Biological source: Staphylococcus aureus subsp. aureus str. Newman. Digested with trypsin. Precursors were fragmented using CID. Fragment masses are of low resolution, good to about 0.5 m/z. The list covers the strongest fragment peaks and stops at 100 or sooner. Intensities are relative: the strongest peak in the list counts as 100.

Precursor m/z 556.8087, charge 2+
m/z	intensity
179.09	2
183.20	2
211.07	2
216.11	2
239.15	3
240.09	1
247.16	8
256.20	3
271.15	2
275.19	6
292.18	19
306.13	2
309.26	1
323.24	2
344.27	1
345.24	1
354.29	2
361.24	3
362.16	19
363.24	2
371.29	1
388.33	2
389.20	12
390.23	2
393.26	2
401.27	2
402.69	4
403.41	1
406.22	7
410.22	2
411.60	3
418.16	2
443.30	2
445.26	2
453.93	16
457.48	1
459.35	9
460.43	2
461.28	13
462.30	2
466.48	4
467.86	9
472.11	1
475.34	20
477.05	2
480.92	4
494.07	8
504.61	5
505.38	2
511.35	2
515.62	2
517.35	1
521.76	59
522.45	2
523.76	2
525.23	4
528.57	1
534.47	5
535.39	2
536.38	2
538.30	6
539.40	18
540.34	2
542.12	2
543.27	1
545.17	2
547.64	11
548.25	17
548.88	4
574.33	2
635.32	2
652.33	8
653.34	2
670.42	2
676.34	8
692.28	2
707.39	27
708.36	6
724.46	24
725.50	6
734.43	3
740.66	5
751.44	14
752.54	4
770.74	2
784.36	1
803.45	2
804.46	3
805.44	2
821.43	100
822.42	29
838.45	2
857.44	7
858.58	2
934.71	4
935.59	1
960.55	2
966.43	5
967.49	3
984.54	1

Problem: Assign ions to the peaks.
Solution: y3 +SQK (362.16), y4 +V (461.28), y6 +FV (707.39), y6 2+ (354.29), y7 +N (821.43), y8 2+ +K (475.34), b2 +YK (292.18), b3 +N (406.22), b5 +FV (652.33), b6 +V (751.44), b8 +SQ (966.43), y7-NH3 (804.46), b3-H2O (388.33), b3-NH3 (389.20), b6-NH3 (734.43), precursor-H2O 2+ (547.64), y3 M+1 (363.24), b3-NH3 M+1 (390.23), y4 M+1 (462.30), b5 M+1 (653.34), y6 M+1 (708.36), b6 M+1 (752.54), y7-NH3 M+1 (805.44), y7 M+1 (822.42), b8 M+1 (967.49)

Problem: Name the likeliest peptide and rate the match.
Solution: YKNFVVSQK
Certainty: 0.99
Runners-up: none close